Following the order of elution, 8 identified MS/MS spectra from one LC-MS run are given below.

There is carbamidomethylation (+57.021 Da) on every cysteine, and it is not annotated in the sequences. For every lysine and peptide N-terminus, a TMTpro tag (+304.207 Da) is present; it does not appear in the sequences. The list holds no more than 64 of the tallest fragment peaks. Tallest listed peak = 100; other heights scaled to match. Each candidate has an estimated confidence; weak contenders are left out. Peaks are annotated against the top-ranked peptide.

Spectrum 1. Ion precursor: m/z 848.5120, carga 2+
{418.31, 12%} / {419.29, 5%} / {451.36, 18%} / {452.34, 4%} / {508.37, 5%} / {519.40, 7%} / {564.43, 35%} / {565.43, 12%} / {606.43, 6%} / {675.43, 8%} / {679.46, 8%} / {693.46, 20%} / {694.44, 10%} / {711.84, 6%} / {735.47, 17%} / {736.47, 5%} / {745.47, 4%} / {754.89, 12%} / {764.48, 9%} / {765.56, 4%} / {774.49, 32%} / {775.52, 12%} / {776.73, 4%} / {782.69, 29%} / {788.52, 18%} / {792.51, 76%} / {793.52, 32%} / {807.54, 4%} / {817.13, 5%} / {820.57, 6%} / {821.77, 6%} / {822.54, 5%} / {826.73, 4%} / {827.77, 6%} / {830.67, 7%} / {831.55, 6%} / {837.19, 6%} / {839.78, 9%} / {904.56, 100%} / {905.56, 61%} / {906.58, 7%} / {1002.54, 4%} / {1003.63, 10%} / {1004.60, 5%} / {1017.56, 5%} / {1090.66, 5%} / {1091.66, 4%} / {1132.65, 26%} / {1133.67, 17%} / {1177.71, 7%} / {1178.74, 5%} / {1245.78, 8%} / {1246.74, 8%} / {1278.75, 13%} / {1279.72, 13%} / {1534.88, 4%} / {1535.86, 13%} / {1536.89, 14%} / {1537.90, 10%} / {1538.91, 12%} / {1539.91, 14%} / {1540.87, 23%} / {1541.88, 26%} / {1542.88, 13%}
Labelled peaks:
ion	m/z
y1	451.36
y2	564.43
y3	679.46
y5	807.54
y6	904.56
y7	1003.63
y8	1090.66
y9	1177.71
y10	1278.75
b1	418.31
b2	519.40
b3	606.43
b4	693.46
b5	792.51
b8	1017.56
b9	1132.65
b10	1245.78
b4-H2O	675.43
b5-H2O	774.49
a5	764.48
p-H2O++	839.78
b1 isotope	419.29
y1 isotope	452.34
y2 isotope	565.43
b4 isotope	694.44
b5-H2O isotope	775.52
b5 isotope	793.52
y6 isotope	905.56
y7 isotope	1004.60
y8 isotope	1091.66
b9 isotope	1133.67
y9 isotope	1178.74
b10 isotope	1246.74
y10 isotope	1279.72
Peptide: LTSSVPGADIK
Assignment confidence: 99%
Modified residues: only the fixed ones; Precursor mass error: +1.8 ppm; Source protein: IQ motif and SEC7 domain-containing protein 1 (IQSEC1, Q6DN90); Observed mass: 1695.009 Da

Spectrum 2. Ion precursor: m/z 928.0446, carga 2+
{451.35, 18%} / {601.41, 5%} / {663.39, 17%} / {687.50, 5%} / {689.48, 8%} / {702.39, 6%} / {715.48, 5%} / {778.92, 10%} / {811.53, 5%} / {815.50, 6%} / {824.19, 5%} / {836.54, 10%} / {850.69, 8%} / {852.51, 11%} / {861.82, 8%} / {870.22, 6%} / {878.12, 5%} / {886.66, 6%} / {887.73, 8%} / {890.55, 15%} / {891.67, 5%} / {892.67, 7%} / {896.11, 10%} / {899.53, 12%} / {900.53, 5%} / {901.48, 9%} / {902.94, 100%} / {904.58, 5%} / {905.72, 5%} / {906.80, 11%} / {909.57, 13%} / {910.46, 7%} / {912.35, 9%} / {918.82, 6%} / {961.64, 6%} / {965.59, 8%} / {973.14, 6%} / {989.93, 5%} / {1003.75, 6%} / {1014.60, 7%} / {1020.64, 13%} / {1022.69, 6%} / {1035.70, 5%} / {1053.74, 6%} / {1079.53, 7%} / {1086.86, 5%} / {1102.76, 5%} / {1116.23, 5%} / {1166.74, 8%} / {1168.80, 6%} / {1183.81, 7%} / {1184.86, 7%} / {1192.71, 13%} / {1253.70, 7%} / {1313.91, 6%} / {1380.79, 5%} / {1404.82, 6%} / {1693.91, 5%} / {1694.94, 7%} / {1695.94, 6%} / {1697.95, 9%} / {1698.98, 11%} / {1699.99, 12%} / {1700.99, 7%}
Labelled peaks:
ion	m/z
y1	451.35
y3	663.39
y6	890.55
y7	1003.75
y8	1166.74
b4	689.48
b5	852.51
b6	965.59
b7	1022.69
b8	1079.53
b9	1192.71
b11	1404.82
y5-H2O	815.50
y6 isotope	891.67
Peptide: GDVIYIGGLPDK
Assignment confidence: 99%
Modified residues: only the fixed ones; Precursor mass error: -0.1 ppm; Source protein: Protein crumbs homolog 1 (CRB1, P82279); Observed mass: 1854.075 Da

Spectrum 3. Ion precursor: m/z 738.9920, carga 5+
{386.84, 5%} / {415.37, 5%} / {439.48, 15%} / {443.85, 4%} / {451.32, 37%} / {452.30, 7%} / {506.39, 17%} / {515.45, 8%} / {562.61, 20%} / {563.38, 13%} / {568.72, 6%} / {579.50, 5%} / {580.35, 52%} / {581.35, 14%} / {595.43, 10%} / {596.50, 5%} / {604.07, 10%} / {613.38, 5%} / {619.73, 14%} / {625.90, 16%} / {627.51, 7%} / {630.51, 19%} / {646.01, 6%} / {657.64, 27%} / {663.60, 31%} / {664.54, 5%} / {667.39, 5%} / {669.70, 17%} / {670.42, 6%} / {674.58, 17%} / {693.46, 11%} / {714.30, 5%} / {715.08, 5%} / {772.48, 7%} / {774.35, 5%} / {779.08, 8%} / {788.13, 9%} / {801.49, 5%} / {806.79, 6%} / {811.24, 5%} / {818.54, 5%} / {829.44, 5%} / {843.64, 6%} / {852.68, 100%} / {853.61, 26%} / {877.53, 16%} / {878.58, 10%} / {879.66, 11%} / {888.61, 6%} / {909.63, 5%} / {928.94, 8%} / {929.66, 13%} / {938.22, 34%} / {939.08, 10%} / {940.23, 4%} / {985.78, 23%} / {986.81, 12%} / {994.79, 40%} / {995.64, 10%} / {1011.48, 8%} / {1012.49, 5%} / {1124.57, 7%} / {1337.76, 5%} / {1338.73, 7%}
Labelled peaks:
ion	m/z
y1	451.32
y2	580.35
y3	693.46
y8++	595.43
y9++	646.01
y10++	674.58
y13++	852.68
b5	772.48
b6	829.44
b11++	630.51
b13++	788.13
b16++	888.61
b17++	938.22
b18++	994.79
b16-H2O++	879.66
b17-H2O++	928.94
b18-H2O++	985.78
y1 isotope	452.30
y2 isotope	581.35
Peptide: SLGPLGGGSQTWEGSGVLPCVGTPAEQALEK
Assignment confidence: 90%
Modified residues: only the fixed ones; Precursor mass error: +0.4 ppm; Source protein: Retinol-binding protein 3 (RBP3, P10745); Observed mass: 3689.924 Da

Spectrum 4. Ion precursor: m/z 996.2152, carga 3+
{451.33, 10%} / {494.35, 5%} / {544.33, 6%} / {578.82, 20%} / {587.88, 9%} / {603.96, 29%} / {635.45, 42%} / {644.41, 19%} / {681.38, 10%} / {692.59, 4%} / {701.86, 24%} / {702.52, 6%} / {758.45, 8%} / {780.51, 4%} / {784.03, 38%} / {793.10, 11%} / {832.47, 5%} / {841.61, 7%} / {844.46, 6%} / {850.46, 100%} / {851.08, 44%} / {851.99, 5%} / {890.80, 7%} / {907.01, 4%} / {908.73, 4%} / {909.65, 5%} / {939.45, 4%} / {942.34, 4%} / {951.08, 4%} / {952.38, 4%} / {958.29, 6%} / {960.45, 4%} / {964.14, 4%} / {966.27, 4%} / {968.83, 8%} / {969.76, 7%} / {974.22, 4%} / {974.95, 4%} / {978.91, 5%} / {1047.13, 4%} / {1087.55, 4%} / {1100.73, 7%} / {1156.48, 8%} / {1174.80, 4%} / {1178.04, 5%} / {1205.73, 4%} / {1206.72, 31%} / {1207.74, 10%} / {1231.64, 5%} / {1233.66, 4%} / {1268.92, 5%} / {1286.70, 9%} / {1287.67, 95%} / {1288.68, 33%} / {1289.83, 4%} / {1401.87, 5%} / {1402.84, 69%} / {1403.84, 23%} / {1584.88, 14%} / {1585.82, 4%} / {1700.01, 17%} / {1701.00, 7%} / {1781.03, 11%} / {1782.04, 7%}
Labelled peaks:
ion	m/z
y1	451.33
y4	780.51
y5	909.65
y8	1206.72
y8++	603.96
y10	1402.84
y10++	701.86
y11++	758.45
y13	1700.01
y13++	850.46
y14++	907.01
b3	681.38
b4	844.46
b6	1087.55
b7++	587.88
b8	1287.67
b11	1584.88
b13	1781.03
b14++	939.45
b20++	1268.92
b7-H2O	1156.48
b11-H2O++	784.03
b12-H2O++	832.47
b15-H2O++	974.22
b8++ or y9-H2O++	644.41
b11++ or y12-H2O++	793.10
y8 isotope	1207.74
b8 isotope	1288.68
y10 isotope	1403.84
b11 isotope	1585.82
y13 isotope	1701.00
b13 isotope	1782.04
Peptide: TFQYQDSLPSLPVPSLEESLK
Assignment confidence: 99%
Modified residues: only the fixed ones; Precursor mass error: +1.4 ppm; Source protein: Peroxisomal carnitine O-octanoyltransferase (CROT, Q9UKG9); Observed mass: 2985.624 Da

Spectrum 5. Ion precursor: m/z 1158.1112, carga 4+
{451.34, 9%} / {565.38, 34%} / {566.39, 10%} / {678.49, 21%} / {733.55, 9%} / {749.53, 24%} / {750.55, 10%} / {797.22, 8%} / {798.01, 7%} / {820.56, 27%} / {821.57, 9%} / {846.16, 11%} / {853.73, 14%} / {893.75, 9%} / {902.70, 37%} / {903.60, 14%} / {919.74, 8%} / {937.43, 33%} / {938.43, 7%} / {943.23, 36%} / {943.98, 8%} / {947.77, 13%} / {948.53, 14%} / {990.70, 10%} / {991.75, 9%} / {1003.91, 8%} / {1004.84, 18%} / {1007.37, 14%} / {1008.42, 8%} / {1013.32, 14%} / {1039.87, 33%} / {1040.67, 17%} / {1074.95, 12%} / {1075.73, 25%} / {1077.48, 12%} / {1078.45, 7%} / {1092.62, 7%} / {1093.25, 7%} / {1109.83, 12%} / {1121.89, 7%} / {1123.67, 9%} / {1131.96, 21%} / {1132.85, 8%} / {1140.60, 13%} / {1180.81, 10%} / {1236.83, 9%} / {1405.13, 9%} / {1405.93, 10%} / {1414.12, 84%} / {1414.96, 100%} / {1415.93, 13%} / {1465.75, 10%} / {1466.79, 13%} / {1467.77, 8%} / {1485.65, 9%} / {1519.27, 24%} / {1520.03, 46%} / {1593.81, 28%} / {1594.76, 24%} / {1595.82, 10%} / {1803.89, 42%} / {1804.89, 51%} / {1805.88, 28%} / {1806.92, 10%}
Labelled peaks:
ion	m/z
y1	451.34
y2	565.38
y3	678.49
y4	749.53
y5	820.56
y7	990.70
y25++	1414.12
y27++	1519.27
b6	948.53
b7	1077.48
b11	1465.75
b11++	733.55
b12	1593.81
b13++	846.16
b14	1803.89
b14++	902.70
y19-H2O++	1092.62
y2 isotope	566.39
y4 isotope	750.55
y5 isotope	821.57
b7 isotope	1078.45
b12 isotope	1594.76
b14 isotope	1804.89
Peptide: ASQTQQEDSGEQPLPPTSNQDLGEASLQATLLGLAALNK
Assignment confidence: 90%
Modified residues: only the fixed ones; Precursor mass error: +2.0 ppm; Source protein: GH3 domain-containing protein (GHDC, Q8N2G8); Observed mass: 4628.416 Da

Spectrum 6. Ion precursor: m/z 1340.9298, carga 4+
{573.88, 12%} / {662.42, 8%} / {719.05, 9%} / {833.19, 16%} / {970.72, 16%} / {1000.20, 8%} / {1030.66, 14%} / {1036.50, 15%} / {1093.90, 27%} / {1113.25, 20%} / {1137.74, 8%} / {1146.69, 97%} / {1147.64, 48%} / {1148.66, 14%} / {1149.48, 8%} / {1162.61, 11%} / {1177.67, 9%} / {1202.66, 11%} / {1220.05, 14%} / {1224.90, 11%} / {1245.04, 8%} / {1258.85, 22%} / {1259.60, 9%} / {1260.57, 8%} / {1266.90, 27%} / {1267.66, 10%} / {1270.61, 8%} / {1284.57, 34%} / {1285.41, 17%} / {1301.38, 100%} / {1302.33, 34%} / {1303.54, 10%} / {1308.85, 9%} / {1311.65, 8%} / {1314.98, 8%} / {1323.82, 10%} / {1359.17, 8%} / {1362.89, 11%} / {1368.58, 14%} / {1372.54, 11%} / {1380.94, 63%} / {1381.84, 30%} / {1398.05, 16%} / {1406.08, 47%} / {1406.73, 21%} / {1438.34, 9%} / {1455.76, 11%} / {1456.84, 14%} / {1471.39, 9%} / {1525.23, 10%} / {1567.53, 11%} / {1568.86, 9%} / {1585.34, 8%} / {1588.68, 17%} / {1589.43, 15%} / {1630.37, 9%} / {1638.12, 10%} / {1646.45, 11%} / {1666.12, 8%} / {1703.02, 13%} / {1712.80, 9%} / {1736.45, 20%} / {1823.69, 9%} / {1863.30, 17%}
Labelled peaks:
ion	m/z
y7	1146.69
y7++	573.88
y8	1259.60
y20++	1301.38
y21++	1359.17
b3	662.42
b7++	719.05
b9++	833.19
b11++	970.72
b13++	1093.90
b15++	1202.66
b16++	1266.90
b18++	1380.94
b31+++	1406.08
b32+++	1438.34
y15++ or y24+++	1030.66
y25++ or b36-H2O+++	1588.68
y7 isotope	1147.64
y8 isotope	1260.57
Peptide: IEDKNEVLDQFMDSMQLDPETVDNLDAYSHIPPQLMEK
Assignment confidence: 90%
Modified residues: only the fixed ones; Precursor mass error: +2.6 ppm; Source protein: Tyrosine-protein phosphatase non-receptor type 23 (PTPN23, Q9H3S7); Observed mass: 5359.690 Da

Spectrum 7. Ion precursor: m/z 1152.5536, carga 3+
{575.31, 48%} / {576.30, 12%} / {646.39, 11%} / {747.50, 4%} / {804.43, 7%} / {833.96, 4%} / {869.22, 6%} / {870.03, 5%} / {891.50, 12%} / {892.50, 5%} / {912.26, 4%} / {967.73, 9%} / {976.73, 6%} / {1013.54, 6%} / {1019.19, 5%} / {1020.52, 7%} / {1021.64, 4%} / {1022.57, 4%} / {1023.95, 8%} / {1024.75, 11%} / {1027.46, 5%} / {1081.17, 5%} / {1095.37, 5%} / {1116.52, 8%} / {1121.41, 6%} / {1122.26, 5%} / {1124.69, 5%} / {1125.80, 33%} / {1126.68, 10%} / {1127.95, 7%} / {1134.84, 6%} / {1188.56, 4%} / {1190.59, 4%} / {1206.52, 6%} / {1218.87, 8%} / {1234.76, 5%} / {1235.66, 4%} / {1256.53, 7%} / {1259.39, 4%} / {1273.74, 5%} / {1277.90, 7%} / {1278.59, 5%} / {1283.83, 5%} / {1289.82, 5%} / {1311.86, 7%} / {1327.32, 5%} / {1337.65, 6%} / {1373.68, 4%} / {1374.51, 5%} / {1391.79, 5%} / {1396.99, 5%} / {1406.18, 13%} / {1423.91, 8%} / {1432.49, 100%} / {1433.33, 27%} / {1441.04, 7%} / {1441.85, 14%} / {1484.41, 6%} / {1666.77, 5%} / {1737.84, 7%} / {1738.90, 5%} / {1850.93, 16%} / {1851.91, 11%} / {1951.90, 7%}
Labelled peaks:
ion	m/z
y5	575.31
y6	646.39
y7	747.50
y8	804.43
y9	891.50
y10	1020.52
y11	1206.52
y13	1391.79
b6	1027.46
b7	1190.59
b8	1337.65
b11	1666.77
b12	1737.84
b13	1850.93
b14	1951.90
b14++	976.73
b17++	1125.80
b18++	1218.87
y11-H2O	1188.56
y13-H2O	1373.68
y21-H2O++	1124.69
b14-H2O++	967.73
b15-H2O++	1023.95
b16-H2O++	1081.17
b17-H2O++	1116.52
b23-H2O++	1432.49
y5 isotope	576.30
y9 isotope	892.50
y10 isotope	1021.64
b12 isotope	1738.90
b13 isotope	1851.91
Peptide: NAENMYYFSELALTLNAWESGTAPTDSR
Assignment confidence: 99%
Modified residues: only the fixed ones; Precursor mass error: +2.3 ppm; Source protein: Oxysterol-binding protein 1 (OSBP, P22059); Observed mass: 3454.639 Da

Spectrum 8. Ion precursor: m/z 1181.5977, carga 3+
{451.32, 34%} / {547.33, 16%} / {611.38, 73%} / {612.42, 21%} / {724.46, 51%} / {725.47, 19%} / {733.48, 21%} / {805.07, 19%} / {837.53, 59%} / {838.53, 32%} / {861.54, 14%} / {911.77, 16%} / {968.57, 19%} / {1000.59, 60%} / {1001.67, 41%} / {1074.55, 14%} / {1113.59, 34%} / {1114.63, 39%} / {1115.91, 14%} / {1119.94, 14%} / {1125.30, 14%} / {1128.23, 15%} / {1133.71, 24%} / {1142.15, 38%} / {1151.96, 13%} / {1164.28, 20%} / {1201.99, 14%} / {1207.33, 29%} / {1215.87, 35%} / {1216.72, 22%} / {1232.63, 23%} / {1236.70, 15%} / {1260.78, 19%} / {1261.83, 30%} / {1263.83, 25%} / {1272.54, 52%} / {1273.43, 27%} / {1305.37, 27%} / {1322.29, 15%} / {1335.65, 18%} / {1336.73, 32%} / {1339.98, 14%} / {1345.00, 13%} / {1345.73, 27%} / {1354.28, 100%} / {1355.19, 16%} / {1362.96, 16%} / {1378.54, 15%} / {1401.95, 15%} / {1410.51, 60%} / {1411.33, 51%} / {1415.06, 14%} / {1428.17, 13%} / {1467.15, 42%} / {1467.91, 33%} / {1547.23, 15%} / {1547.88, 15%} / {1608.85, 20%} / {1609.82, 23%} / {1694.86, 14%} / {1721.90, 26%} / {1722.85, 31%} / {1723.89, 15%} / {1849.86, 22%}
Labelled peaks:
ion	m/z
y1	451.32
y2	611.38
y3	724.46
y4	837.53
y5	1000.59
y6	1113.59
y7	1260.78
y12++	911.77
b2	547.33
b4	733.48
b9	1335.65
b11	1608.85
b11++	805.07
b12	1721.90
b12++	861.54
b13	1849.86
b17++	1142.15
b18++	1215.87
b19++	1272.54
b21++	1410.51
b22++	1467.15
b7-H2O	1074.55
y2 isotope	612.42
y3 isotope	725.47
y4 isotope	838.53
y5 isotope	1001.67
b11 isotope	1609.82
b12 isotope	1722.85
Peptide: EISVDEDDQCLLQNDGFFLYLLCK
Assignment confidence: 99%
Modified residues: only the fixed ones; Precursor mass error: +3.0 ppm; Source protein: E3 ubiquitin-protein ligase MYCBP2 (MYCBP2, O75592); Observed mass: 3541.771 Da

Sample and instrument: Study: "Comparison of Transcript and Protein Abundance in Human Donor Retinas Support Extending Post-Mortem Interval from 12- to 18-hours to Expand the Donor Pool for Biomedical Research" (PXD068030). The sample derives from Homo sapiens. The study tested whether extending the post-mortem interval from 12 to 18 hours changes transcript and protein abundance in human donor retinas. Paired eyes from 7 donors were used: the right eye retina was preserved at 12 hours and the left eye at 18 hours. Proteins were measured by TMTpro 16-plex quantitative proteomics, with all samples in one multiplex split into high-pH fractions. Recorded for this sample: material: retina (macular punch inferior to fovea); mixed in multiplex: post-mortem interval 12 h and 18 h, 7 donors; fraction: high pH fraction 29% acetonitrile. enzyme=trypsin. MS/MS on Orbitrap Eclipse, fragmentation by CID. Fragment tolerance: 0.5 m/z.